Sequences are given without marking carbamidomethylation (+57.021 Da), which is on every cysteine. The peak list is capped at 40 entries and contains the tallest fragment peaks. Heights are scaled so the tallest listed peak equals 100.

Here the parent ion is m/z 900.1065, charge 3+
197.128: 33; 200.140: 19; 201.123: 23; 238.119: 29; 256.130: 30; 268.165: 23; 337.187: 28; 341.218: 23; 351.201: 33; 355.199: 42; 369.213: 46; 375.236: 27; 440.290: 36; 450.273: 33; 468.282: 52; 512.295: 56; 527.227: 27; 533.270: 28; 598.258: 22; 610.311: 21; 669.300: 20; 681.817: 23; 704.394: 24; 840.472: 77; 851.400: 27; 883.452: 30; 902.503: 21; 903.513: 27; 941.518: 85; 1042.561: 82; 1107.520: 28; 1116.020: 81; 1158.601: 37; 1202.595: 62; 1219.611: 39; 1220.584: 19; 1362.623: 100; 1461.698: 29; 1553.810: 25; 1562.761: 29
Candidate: VPASLPWNEAATVCCTTGTAVHTVR, very strong
Matched intensity: 77%
Bonds covered: 13 of 24
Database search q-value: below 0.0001
From protein: Oxidoreductase, zinc-binding dehydrogenase family (MXAN_4266, Q1D4I2)
Protein positions: 135-159
Measured neutral mass: 2697.298 Da
Order taken from the database: V1-P2, P6-A11, G18-V21, T23-R25
What each peak is:
197.128: 33 b2; 200.140: 19 unassigned; 201.123: 23 int. SL; 238.119: 29 int. PAS-H2O; 256.130: 30 int. PAS; 268.165: 23 b3; 337.187: 28 b4-H2O; 341.218: 23 unassigned; 351.201: 33 unassigned; 355.199: 42 b4; 369.213: 46 int. PASL; 375.236: 27 y3; 440.290: 36 a5; 450.273: 33 b5-H2O; 468.282: 52 b5; 512.295: 56 y4; 527.227: 27 int. PWNE; 533.270: 28 unassigned; 598.258: 22 unassigned; 610.311: 21 unassigned; 669.300: 20 int. PWNEAA; 681.817: 23 y12²⁺; 704.394: 24 unassigned; 840.472: 77 y8; 851.400: 27 unassigned; 883.452: 30 unassigned; 902.503: 21 unassigned; 903.513: 27 unassigned; 941.518: 85 y9; 1042.561: 82 y10; 1107.520: 28 y20-NH3²⁺; 1116.020: 81 y20²⁺; 1158.601: 37 unassigned; 1202.595: 62 y11; 1219.611: 39 b12-H2O; 1220.584: 19 b12-NH3; 1362.623: 100 y12; 1461.698: 29 y13; 1553.810: 25 unassigned; 1562.761: 29 y14

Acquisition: The sample was sourced from Myxococcus xanthus DK 1622. Recorded for this sample: strain: DK1622 derivative. Protein digestion was performed with trypsin. The instrument was Q Exactive.